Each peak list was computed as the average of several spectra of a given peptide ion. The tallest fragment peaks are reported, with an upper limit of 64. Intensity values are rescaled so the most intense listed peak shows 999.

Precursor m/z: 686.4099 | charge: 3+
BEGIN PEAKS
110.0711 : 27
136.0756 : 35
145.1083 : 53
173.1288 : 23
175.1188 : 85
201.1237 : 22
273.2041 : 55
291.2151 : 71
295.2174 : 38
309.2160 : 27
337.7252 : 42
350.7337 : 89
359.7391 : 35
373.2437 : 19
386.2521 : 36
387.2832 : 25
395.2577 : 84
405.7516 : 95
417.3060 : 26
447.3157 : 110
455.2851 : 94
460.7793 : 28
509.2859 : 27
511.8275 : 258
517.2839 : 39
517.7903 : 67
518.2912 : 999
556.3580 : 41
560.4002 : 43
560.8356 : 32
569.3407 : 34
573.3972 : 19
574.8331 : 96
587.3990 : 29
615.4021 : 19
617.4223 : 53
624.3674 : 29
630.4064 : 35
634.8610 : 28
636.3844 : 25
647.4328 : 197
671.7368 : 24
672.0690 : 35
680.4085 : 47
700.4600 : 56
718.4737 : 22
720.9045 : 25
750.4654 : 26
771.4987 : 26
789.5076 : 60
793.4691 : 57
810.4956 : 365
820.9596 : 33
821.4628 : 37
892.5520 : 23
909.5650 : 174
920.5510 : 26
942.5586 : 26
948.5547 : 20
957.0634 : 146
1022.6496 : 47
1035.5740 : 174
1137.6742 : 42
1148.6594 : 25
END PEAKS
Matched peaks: 175.1188 (y1 +R); 447.3157 (y2 +K[iTRAQ4plex]); 560.4002 (y3 +L); 647.4328 (y4 +S); 810.4956 (y5 +Y); 405.7516 (y5^2+); 909.5650 (y6 +V); 455.2851 (y6^2+); 1022.6496 (y7 +I); 511.8275 (y7^2+); 1137.6742 (y8 +D); 569.3407 (y8^2+); 634.8610 (y9^2+ +M); 720.9045 (y11^2+ +TA); 820.9596 (y13^2+ +TV); 417.3060 (b1 +[iTRAQ4plex]-K[iTRAQ4plex]); 617.4223 (b3 +TV); 309.2160 (b3^2+); 718.4737 (b4 +T); 359.7391 (b4^2+); 789.5076 (b5 +A); 395.2577 (b5^2+); 920.5510 (b6 +M); 460.7793 (b6^2+); 1035.5740 (b7 +D); 518.2912 (b7^2+); 1148.6594 (b8 +I); 574.8331 (b8^2+); 624.3674 (b9^2+ +V); 630.4064 (y4-NH3); 793.4691 (y5-NH3); 700.4600 (b4-H2O); 350.7337 (b4-H2O^2+); 771.4987 (b5-H2O); 386.2521 (b5-H2O^2+); 509.2859 (b7-H2O^2+); 892.5520 (a6); 680.4085 (p-H2O^3+); 173.1288 (int(TV-CO)); 201.1237 (int(TV)); 636.3844 (int(YSLK[iTRAQ4plex])); 136.0756 (Y immonium); 145.1083 (tag ion); 821.4628 (y13^2+ isotope)
Peptide: [iTRAQ4plex]-K[iTRAQ4plex]TVTAMDIVYSLK[iTRAQ4plex]R
Confidence: 0.99
Modifications: an iTRAQ 4-plex tag on the N-terminus, an iTRAQ 4-plex tag on K1 and an iTRAQ 4-plex tag on K13
Theoretical neutral mass: 2056.2080 Da
Bonds covered: 12 of 13

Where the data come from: Sample source (organism): Plasmodium falciparum. The fragments were produced by HCD.